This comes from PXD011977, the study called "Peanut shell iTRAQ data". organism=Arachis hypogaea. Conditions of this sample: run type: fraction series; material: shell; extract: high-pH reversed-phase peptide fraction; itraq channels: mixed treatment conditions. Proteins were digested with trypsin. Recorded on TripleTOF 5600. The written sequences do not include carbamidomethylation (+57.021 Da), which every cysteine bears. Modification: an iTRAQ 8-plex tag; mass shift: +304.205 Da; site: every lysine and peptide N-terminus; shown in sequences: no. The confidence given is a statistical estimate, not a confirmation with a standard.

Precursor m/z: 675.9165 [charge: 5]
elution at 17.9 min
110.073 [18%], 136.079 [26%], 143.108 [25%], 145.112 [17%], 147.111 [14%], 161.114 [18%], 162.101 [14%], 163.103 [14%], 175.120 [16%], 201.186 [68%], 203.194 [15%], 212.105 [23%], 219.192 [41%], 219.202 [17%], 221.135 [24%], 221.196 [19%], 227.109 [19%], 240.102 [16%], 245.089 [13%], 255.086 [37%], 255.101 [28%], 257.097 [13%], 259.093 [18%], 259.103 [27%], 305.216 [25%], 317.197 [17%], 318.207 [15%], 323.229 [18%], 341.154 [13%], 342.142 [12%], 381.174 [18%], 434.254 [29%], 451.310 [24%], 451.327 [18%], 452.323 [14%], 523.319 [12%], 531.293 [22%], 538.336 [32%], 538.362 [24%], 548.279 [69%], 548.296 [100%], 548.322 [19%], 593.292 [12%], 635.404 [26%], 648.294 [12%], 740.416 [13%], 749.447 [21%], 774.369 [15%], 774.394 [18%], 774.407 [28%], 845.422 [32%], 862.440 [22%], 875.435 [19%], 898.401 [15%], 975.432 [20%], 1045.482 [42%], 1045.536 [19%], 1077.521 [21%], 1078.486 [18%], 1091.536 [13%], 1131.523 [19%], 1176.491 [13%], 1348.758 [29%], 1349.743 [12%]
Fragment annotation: 548.296 = b2, 845.422 = b5, 434.254 = b1, 635.404 = y3, 305.216 = tag ion, 451.310 = y1, 862.440 = y12^2, 749.447 = y4, 774.394 = b4, 318.207 = y3^2
Best hit: ENPEATEQTFNSNISRDEMENPSK (0.90)
Mods: only the fixed ones
Molecular formula: C126[13C]14H223N39[15N]2O53S
Monoisotopic mass: 3374.6146 Da
Share of listed intensity explained: 21%
Cleavages seen: 8 of 23
Measured neutral mass: 3374.546 Da
Residues whose order the peaks leave open: P3-E4, T6-S12, N13-E20, P22-S23